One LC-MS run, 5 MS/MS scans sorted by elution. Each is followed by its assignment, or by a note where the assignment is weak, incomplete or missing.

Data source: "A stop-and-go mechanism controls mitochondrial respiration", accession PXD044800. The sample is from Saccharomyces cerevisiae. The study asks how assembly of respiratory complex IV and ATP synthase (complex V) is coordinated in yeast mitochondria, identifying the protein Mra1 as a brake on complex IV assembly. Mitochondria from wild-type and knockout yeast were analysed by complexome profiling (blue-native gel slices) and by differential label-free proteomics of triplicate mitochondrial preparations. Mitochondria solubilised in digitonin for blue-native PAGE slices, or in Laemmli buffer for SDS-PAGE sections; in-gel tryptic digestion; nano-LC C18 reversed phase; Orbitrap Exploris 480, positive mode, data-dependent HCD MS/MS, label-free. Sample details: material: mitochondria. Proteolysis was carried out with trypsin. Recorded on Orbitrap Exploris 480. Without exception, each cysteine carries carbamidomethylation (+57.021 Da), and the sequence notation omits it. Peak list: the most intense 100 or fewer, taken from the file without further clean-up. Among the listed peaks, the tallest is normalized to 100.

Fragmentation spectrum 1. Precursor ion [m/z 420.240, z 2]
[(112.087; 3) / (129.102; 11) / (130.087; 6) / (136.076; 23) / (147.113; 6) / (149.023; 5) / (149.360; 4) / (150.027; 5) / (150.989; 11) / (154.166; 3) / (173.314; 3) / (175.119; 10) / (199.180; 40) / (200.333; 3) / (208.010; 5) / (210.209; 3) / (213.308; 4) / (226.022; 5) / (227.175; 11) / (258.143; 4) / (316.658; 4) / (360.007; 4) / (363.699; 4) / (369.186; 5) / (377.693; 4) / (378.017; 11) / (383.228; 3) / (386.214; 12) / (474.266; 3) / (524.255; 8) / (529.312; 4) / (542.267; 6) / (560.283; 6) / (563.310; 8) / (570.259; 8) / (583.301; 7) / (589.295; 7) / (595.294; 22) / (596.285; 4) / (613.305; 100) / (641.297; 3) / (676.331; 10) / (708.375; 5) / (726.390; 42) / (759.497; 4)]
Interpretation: ILASS(-18.01)PNR (45%); ILAS(-18.01)SPNR (40%)
Same sequence; the site is what is uncertain.
Ions assigned (best match):
  175.119 y_1 +R
  386.214 y_3 +PN
  542.267 y_5 +SS(-18.01)
  613.305 y_6 +A
  726.390 y_7 +L
  363.699 y_7++
  227.175 b_2 +IL
  369.186 y_3-NH3
  524.255 y_5-H2O
  595.294 y_6-H2O
  596.285 y_6-NH3
  708.375 y_7-H2O
  199.180 a_2
  112.087 Imm-R-NH3

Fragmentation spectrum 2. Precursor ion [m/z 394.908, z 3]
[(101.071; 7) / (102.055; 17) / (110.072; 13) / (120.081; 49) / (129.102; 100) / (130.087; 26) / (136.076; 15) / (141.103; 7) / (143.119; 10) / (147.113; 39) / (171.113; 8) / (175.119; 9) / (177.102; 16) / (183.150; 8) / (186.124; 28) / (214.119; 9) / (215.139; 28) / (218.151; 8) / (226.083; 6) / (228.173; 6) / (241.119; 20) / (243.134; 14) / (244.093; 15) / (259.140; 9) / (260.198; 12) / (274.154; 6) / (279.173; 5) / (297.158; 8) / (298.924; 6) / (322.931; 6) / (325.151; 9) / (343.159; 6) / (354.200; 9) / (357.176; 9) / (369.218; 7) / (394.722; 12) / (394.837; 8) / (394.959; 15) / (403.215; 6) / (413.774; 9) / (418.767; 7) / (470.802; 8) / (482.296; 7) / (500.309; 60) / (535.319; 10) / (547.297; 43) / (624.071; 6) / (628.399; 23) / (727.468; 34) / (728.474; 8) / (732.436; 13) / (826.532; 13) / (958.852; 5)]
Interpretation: LENVVKPE(+14.02)IK (90%)
Intensity explained: 53% | Residues whose order the peaks leave open: P7-E8
Ions assigned:
  147.113 y_1 +K
  260.198 y_2 +I
  500.309 y_4 +PE(+14.02)
  628.399 y_5 +K
  727.468 y_6 +V
  826.532 y_7 +V
  413.774 y_7++
  470.802 y_8++ +N
  535.319 y_9++ +E
  243.134 b_2 +LE
  357.176 b_3 +N
  129.102 y_1-H2O
  130.087 y_1-NH3
  482.296 y_4-H2O
  215.139 a_2
  325.151 int ENV-H2O
  343.159 int ENV
  354.200 int PE(+14.02)I
  102.055 Imm-E
  728.474 y_6 iso1

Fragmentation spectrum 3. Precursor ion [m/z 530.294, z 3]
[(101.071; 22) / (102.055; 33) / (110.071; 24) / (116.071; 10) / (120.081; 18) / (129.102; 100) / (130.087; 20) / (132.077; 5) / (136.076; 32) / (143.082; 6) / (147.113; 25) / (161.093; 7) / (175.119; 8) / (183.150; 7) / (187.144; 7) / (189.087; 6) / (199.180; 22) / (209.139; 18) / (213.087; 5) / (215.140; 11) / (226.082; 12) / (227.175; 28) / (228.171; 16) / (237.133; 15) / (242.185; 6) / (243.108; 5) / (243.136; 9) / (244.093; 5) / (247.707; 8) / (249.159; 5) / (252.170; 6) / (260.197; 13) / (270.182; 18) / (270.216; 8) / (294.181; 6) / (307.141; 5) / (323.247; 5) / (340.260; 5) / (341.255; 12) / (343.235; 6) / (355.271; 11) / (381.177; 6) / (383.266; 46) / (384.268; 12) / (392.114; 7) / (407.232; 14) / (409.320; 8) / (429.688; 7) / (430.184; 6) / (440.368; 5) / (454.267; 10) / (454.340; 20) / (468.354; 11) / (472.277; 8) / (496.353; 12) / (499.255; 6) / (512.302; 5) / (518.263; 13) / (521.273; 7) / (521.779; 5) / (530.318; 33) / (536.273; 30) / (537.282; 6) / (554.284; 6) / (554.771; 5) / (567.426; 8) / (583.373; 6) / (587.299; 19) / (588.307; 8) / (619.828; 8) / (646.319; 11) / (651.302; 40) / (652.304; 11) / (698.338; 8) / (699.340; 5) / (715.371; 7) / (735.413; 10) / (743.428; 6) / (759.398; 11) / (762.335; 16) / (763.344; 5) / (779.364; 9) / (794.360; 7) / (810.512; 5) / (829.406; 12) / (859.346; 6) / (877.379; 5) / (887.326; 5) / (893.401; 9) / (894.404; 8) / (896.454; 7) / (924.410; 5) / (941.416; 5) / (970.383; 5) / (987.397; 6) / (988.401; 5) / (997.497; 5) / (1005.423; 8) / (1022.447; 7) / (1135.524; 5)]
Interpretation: VKLLIQ(+0.98)NQDEM(+15.99)LK (40%); VKILIQ(+0.98)NQDEM(+15.99)IK (40%); VKLLIQN(+0.98)QDEM(+15.99)LK (10%)
Ions assigned (best match):
  147.113 y_1 +K
  260.197 y_2 +L
  407.232 y_3 +M(+15.99)
  536.273 y_4 +E
  651.302 y_5 +D
  779.364 y_6 +Q
  893.401 y_7 +N
  1022.447 y_8 +Q(+0.98)
  1135.524 y_9 +I
  228.171 b_2 +VK
  341.255 b_3 +L
  454.340 b_4 +L
  567.426 b_5 +I
  810.512 b_7 +Q(+0.98)N
  129.102 y_1-H2O
  130.087 y_1-NH3
  242.185 y_2-H2O
  343.235 y_3-CH4SO
  472.277 y_4-CH4SO
  518.263 y_4-H2O
  762.335 y_6-NH3
  381.177 y_6-H2O++
  829.406 y_7-CH4SO
  1005.423 y_8-NH3
  323.247 b_3-H2O
  340.260 int LLI
  355.271 int KLL
  392.114 int DEM(+15.99)
  468.354 int KLLI
  101.071 Imm-Q
  102.055 Imm-E
  652.304 y_5 iso1
  763.344 y_6-NH3 iso1
  894.404 y_7 iso1

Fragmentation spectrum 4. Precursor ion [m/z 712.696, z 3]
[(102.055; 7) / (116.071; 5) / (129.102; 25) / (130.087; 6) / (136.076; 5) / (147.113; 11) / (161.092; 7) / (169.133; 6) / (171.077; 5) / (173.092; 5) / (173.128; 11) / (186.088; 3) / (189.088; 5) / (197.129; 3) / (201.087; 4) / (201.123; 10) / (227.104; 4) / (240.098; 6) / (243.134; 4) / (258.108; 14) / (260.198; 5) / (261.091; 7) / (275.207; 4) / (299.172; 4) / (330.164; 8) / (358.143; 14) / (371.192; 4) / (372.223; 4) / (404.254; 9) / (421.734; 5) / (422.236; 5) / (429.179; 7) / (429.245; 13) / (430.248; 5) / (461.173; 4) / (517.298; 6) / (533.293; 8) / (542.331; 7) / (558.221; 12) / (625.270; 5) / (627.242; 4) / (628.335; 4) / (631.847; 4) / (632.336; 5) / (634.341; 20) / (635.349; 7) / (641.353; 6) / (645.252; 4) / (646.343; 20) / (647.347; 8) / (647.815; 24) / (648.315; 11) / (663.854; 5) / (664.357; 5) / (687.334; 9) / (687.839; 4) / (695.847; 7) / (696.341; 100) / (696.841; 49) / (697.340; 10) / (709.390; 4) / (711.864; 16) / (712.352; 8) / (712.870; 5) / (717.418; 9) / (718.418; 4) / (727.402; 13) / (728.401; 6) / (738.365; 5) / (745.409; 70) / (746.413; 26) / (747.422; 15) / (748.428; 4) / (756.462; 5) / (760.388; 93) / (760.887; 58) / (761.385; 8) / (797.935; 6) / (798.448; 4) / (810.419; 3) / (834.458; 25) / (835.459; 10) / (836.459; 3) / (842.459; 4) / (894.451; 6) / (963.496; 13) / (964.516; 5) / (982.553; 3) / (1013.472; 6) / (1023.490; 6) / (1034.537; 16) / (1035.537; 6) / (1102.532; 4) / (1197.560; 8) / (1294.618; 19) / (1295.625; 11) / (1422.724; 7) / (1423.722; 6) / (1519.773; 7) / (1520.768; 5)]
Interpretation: MSAQKAPKW(+15.99)YPSEDVAALK (25%)
Ions assigned:
  147.113 y_1 +K
  260.198 y_2 +L
  745.409 y_7
  1294.618 y_11
  647.815 y_11++
  1422.724 y_12 +K
  1519.773 y_13 +P
  760.388 y_13++
  842.459 b_8
  421.734 b_8++
  696.341 b_12++
  129.102 y_1-H2O
  130.087 y_1-NH3
  727.402 y_7-H2O
  687.334 b_12-H2O++
  102.055 Imm-E
  136.076 Imm-Y
  422.236 b_8++ iso1
  648.315 y_11++ iso1
  687.839 b_12-H2O++ iso1
  696.841 b_12++ iso1
  697.340 b_12++ iso2
  728.401 y_7-H2O iso1
  746.413 y_7 iso1
  747.422 y_7 iso2
  748.428 y_7 iso3
  760.887 y_13++ iso1
  761.385 y_13++ iso2
  1295.625 y_11 iso1
  1423.722 y_12 iso1
  1520.768 y_13 iso1

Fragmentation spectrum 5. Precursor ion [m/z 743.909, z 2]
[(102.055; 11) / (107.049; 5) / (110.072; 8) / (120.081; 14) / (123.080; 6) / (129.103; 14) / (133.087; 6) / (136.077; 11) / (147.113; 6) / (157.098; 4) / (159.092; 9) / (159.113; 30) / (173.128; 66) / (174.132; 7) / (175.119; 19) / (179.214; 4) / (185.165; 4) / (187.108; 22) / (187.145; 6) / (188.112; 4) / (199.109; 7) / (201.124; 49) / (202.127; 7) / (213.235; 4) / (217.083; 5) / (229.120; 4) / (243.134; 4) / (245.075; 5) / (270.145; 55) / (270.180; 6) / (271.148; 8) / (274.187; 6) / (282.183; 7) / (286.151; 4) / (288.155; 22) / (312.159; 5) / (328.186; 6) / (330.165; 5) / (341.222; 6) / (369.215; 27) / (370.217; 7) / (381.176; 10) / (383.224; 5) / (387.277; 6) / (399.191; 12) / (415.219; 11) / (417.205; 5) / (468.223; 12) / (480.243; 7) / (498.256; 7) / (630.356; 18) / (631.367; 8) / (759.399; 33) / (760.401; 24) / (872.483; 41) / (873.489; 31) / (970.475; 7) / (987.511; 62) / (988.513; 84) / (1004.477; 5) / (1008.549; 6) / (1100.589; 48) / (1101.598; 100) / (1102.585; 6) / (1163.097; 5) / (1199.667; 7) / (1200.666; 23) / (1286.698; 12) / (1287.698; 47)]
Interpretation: SLSVLDIENEIVR (99%)
Intensity explained: 57% | Residues whose order the peaks leave open: S1-L2, N9-I11
Ions assigned:
  175.119 y_1 +R
  274.187 y_2 +V
  630.356 y_5 +NEI
  759.399 y_6 +E
  872.483 y_7 +I
  987.511 y_8 +D
  1100.589 y_9 +L
  1199.667 y_10 +V
  1286.698 y_11 +S
  201.124 b_2 +SL
  288.155 b_3 +S
  970.475 y_8-NH3
  270.145 b_3-H2O
  369.215 b_4-H2O
  173.128 a_2
  159.113 int SV-CO
  187.108 int SV
  229.120 int LD
  243.134 int IE
  328.186 int VLD
  415.219 int SVLD
  102.055 Imm-E
  174.132 a_2 iso1
  188.112 int SV iso1
  202.127 b_2 iso1
  271.148 b_3-H2O iso1
  370.217 b_4-H2O iso1
  760.401 y_6 iso1
  873.489 y_7 iso1